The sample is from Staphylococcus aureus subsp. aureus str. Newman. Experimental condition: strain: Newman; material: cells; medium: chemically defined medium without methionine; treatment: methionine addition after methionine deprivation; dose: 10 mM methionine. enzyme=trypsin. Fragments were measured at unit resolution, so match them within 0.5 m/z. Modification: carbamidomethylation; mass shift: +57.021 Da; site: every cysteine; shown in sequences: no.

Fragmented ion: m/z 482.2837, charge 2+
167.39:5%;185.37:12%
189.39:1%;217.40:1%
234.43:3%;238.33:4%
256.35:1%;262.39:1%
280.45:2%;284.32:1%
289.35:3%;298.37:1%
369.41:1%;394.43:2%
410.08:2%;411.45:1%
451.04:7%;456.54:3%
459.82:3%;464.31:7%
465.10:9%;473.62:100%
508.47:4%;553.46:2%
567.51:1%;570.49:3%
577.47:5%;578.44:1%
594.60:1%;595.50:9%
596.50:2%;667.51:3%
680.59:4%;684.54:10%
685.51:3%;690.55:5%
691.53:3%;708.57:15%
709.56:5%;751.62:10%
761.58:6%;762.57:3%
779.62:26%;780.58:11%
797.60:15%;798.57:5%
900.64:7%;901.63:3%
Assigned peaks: 185.37: y1 | 238.33: y2-H2O | 256.35: y2 | 262.39: b2-H2O | 369.41: y3 | 394.43: b3 | 456.54: y4 | 473.62: precursor-H2O++ | 508.47: b4 | 553.46: y5-NH3 | 570.49: y5 | 577.47: b5-H2O | 595.50: b5 | 596.50: b5 M+1 | 667.51: y6-NH3 | 680.59: a6 | 684.54: y6 | 685.51: y6 M+1 | 690.55: b6-H2O | 708.57: b6 | 709.56: b6 M+1 | 751.62: a7 | 761.58: b7-H2O | 779.62: b7 | 797.60: y7 | 798.57: y7 M+1
Match: R(+10.01)LNNSLAR(+10.01), probability 99%
PTMs: a heavy SILAC label on R1 and a heavy SILAC label on R8
Molecular formula: C26[13C]12H70N8[15N]8O12
Cleavages seen: 7 of 7
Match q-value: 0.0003
Protein: Probable branched-chain-amino-acid aminotransferase (ilvE, P63512)
Location: 93-100
Species: Staphylococcus aureus
Residues the ladder does not order: none